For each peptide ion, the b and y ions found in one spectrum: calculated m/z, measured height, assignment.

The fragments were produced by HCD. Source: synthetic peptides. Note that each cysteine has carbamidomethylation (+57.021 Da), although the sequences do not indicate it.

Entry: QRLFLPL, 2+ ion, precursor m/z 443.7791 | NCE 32
* 132.10|1 = y1
* 229.15|100 = y2
* 285.17|4 = b2
* 342.24|1 = y3
* 398.25|6 = b3
* 545.32|36 = b4
* 658.40|71 = b5

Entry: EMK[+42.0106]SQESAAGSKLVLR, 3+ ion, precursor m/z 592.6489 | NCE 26
* 216.10|1 = b3^2
* 386.76|2 = y7^2
* 422.27|3 = y8^2
* 431.20|3 = b3
* 457.79|3 = y9^2
* 500.36|1 = y4
* 501.31|12 = y10^2
* 565.83|20 = y11^2
* 629.86|19 = y12^2
* 673.38|100 = y13^2
* 758.43|27 = y14^2
* 772.50|4 = y7
* 843.54|3 = y8
* 914.58|1 = y9
* 1001.61|2 = y10
* 1130.65|1 = y11

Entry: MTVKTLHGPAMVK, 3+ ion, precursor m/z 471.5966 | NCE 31
* 147.11|73 = y1
* 233.10|46 = b2
* 246.18|30 = y2
* 273.16|11 = y5^2
* 281.16|7 = b5^2
* 301.67|4 = y6^2
* 332.16|2 = b3
* 370.20|37 = y7^2
* 377.22|13 = y3
* 406.23|12 = b7^2
* 426.74|5 = y8^2
* 434.74|11 = b8^2
* 448.26|9 = y4
* 477.27|35 = y9^2
* 483.27|4 = b9^2
* 518.78|74 = b10^2
* 541.31|100 = y10^2
* 545.31|41 = y5
* 561.31|9 = b5
* 584.30|18 = b11^2
* 590.85|80 = y11^2
* 602.33|96 = y6
* 633.84|5 = b12^2
* 641.37|95 = y12^2
* 674.39|7 = b6
* 739.39|50 = y7
* 852.48|20 = y8
* 868.47|6 = b8
* 953.52|38 = y9
* 1036.56|12 = b10
* 1081.62|12 = y10
* 1167.60|4 = b11

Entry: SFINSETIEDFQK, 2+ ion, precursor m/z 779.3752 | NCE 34
* 147.11|12 = y1
* 235.11|100 = b2
* 275.17|16 = y2
* 348.19|9 = b3
* 422.24|33 = y3
* 462.23|2 = b4
* 537.27|36 = y4
* 549.27|2 = b5
* 666.31|40 = y5
* 779.39|30 = y6
* 880.44|36 = y7
* 1009.48|16 = y8
* 1096.52|28 = y9
* 1210.56|36 = y10
* 1323.64|9 = y11

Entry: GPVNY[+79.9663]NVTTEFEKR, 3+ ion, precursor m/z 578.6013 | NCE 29
* 155.08|50 = b2
* 175.12|10 = y1
* 254.15|14 = b3
* 290.17|7 = y4^2
* 303.21|22 = y2
* 354.69|4 = y5^2
* 368.19|7 = b4
* 405.21|18 = y6^2
* 432.26|12 = y3
* 455.74|22 = y7^2
* 505.27|2 = y8^2
* 562.29|10 = y9^2
* 579.32|35 = y4
* 611.22|7 = b5
* 683.81|22 = y10^2
* 708.37|33 = y5
* 725.27|32 = b6
* 740.83|100 = y11^2
* 790.36|54 = y12^2
* 809.42|69 = y6
* 824.33|21 = b7
* 910.46|53 = y7
* 925.38|4 = b8
* 1009.53|6 = y8
* 1123.57|5 = y9

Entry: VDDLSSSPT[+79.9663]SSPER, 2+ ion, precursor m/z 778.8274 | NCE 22
* 175.12|6 = y1
* 215.10|6 = b2
* 330.13|49 = b3
* 401.21|38 = y3
* 443.21|30 = b4
* 488.25|23 = y4
* 530.25|25 = b5
* 557.72|6 = y10^2
* 575.28|13 = y5
* 614.27|10 = y11^2
* 617.28|15 = b6
* 671.78|17 = y12^2
* 704.31|26 = b7
* 853.35|100 = y7
* 940.38|58 = y8
* 1027.41|75 = y9
* 1114.44|90 = y10
* 1156.44|5 = b11

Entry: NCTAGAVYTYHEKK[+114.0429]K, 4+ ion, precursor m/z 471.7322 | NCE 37
* 147.11|11 = y1
* 275.08|39 = b2
* 376.13|10 = b3
* 389.25|40 = y2
* 392.23|76 = y5^2
* 447.17|4 = b4
* 473.76|56 = y6^2
* 504.19|22 = b5
* 517.35|41 = y3
* 524.28|68 = y7^2
* 575.22|25 = b6
* 605.81|100 = y8^2
* 646.39|46 = y4
* 655.35|16 = y9^2
* 674.29|2 = b7
* 690.87|5 = y10^2
* 719.38|8 = y11^2
* 783.45|53 = y5
* 805.42|2 = y13^2
* 946.51|21 = y6
* 1047.56|9 = y7
* 1210.62|3 = y8

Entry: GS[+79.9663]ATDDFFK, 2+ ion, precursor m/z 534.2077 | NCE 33
* 147.11|41 = y1
* 225.03|2 = b2
* 294.18|32 = y2
* 386.68|2 = y6^2
* 441.25|27 = y3
* 556.28|24 = y4
* 671.30|44 = y5
* 772.35|100 = y6
* 843.39|8 = y7

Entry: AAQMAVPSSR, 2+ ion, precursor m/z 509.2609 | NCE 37
* 143.08|22 = b2
* 175.12|19 = y1
* 262.15|3 = y2
* 271.14|29 = b3
* 349.18|4 = y3
* 402.18|5 = b4
* 446.24|100 = y4
* 473.22|2 = b5
* 545.30|34 = y5
* 616.34|70 = y6
* 747.38|62 = y7
* 875.44|7 = y8

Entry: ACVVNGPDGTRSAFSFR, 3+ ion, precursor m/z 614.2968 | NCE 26
* 175.12|3 = y1
* 232.08|44 = b2
* 331.14|25 = b3
* 430.21|6 = b4
* 514.77|14 = y9^2
* 544.25|2 = b5
* 620.81|13 = y11^2
* 649.32|36 = y12^2
* 698.33|4 = b7
* 706.34|78 = y13^2
* 755.87|100 = y14^2
* 805.41|95 = y15^2
* 885.42|3 = y16^2